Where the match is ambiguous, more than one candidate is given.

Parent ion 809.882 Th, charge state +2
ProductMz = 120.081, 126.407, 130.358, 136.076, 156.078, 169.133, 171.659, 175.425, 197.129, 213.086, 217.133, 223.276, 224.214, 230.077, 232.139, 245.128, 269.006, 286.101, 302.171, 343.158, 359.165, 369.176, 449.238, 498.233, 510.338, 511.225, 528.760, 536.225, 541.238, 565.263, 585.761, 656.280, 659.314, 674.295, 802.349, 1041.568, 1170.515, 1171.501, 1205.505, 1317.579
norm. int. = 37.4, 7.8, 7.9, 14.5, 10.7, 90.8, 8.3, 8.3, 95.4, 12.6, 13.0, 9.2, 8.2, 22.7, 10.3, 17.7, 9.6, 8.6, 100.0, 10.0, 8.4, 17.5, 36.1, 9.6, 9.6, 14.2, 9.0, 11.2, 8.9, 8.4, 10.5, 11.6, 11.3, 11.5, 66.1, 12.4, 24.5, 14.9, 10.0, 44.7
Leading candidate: ATHNSYQPDGVFPVS - 90%
Mods: none
Elemental formula: C72H103N19O24
Theoretical neutral mass: 1617.7423 Da
Matched intensity: 74%
Backbone bonds with an ion: 6 of 14
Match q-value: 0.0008
Organism: Physcomitrium patens
Observed mass: 1617.749 Da
Peak labels: {"302.171": "y3", "449.238": "y4", "511.225": "b5", "674.295": "b6", "802.349": "b7", "536.225": "b10 2+", "1170.515": "b11", "585.761": "b11 2+", "1317.579": "b12", "656.280": "b6-H2O", "169.133": "int(PV-CO)", "197.129": "int(PV)", "213.086": "int(PD)", "217.133": "int(FP-CO)", "245.128": "int(FP)", "369.176": "int(PDGV)", "120.081": "immonium F", "136.076": "immonium Y"}

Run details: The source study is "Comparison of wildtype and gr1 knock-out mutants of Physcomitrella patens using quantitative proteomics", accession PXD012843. The sample under study is from Physcomitrium patens. Conditions of this sample: material: protonema; treatment: high light; time: 1 h; mixed genotypes: wild type background (plastid roGFP2 sensor line) and gr1 knockout. Digestion enzyme: trypsin. Spectra were acquired by HCD fragmentation; the instrument was Q Exactive.